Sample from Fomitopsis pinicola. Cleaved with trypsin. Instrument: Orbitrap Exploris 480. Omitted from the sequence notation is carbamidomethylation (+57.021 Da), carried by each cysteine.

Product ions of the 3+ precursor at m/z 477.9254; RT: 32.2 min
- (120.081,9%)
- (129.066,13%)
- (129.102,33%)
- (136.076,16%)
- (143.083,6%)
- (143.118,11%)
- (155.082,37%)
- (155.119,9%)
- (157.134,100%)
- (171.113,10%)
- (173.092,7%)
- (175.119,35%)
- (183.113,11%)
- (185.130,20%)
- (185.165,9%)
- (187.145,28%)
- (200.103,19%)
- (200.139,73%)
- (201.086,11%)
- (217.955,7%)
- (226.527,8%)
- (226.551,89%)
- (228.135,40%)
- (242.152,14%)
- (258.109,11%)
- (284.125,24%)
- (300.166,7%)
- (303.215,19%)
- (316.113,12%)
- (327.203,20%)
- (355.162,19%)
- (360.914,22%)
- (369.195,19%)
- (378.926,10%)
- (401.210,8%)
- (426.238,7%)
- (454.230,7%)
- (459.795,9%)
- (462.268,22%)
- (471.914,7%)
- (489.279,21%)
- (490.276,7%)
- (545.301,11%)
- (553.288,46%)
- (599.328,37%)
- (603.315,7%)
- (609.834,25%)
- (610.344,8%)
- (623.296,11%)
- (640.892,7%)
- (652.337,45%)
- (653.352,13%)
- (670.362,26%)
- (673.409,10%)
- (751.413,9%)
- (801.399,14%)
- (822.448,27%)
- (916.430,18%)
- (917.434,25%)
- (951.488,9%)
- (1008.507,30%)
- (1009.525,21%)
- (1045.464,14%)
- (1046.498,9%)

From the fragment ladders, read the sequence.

Precursor m/z = 477.9254, charge = 3+, neutral mass = 1430.754 Da.

Start at 19.018 (water plus a proton) and follow the y series from the C-terminus:
y1 175.119: +156.101 = R
y2 303.215: +128.096 = K
y(n) 489.279: +186.064 = a gap (could be W, or A + D, or E + G, in either order)
y(n) 652.337: +163.058 = Y
y(n) 751.413: +99.076 = V
y(n) 822.448: +71.035 = A
y(n) 951.488: +129.040 = E
y(n) 1008.507: +57.019 = G
Remainder from the last y ion to MH+: 423.25 = an unread stretch

b series | from N-terminus | start H+ (1.007):
b2 228.135: +227.128 = a gap (could be A + R, or L/I + N, or Q + V, in either order)
b3 327.203: +99.068 = V

Between the cleavages of b 327.203 and y 1008.507, by the precursor mass: 97.06 = P

These singly charged ions give only part of the sequence: [227.128 Da]VPGEAVY[186.064 Da]KR.

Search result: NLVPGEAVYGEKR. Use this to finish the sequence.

227.128 = NL (calculated 227.127)
186.064 = GE (calculated 186.064)
Whole peptide: calculated 1430.752 Da, measured 1430.754.

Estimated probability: 99%
Ions assigned: 136.076 imm(Y) | 175.119 y1 | 200.139 a2 | 228.135 b2 | 258.109 int(GEA) | 284.125 int(PGE) | 303.215 y2 | 327.203 b3 | 355.162 int(PGEA) | 369.195 y10+++ | 454.230 int(PGEAV) | 471.914 precursor-H2O+++ | 489.279 y4 | 553.288 y10++ | 652.337 y5 | 751.413 y6 | 822.448 y7 | 951.488 y8 | 1008.507 y9
Probably co-isolated: ALGAAEDMAHSSLR [z=3] - 185.130 b2 | 242.152 b3 | 462.268 y4 | 599.328 y5 | 670.362 y6 | 916.430 y8